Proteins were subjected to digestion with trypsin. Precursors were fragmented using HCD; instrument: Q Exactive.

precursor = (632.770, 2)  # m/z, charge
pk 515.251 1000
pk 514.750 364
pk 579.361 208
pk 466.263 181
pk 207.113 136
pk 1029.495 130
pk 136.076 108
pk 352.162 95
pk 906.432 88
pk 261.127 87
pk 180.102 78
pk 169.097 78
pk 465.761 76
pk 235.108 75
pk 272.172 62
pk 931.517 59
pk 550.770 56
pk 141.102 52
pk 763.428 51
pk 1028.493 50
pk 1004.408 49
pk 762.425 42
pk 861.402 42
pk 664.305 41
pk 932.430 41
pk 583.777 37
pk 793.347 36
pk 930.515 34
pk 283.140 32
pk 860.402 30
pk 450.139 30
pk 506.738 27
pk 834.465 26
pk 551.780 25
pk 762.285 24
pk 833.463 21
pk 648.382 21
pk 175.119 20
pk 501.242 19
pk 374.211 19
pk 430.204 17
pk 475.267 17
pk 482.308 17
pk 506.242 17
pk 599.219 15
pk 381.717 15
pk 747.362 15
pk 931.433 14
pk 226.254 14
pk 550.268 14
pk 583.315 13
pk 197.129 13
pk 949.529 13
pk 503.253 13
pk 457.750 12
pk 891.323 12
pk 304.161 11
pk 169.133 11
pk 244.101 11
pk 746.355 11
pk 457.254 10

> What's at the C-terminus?
R = arginine.

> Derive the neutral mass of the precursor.
With 1.00728 as the proton mass, (m/z − 1.00728) × 2 = 1263.525 Da.

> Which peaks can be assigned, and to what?
175.119 [y1], 304.161 [y2], 599.219 [y5], 762.285 [y6], 891.323 [y7], 1004.408 [y8], 261.127 [b2], 374.211 [b3], 503.253 [b4], 430.204 [y4-H3PO4], 501.242 [y5-H3PO4], 664.305 [y6-H3PO4], 793.347 [y7-H3PO4], 906.432 [y8-H3PO4], 197.129 [b2-CH4SO], 583.777 [precursor-H3PO4++], 136.076 [immonium Y]

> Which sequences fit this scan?
LM(ox)LEYAGS(ph)ER [99%]

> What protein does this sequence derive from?
Protein CHUP1, chloroplastic (CHUP1, Q9LI74), residues 392 to 401; it is shared, with other genes numbering 3.

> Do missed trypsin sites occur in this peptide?
None were missed.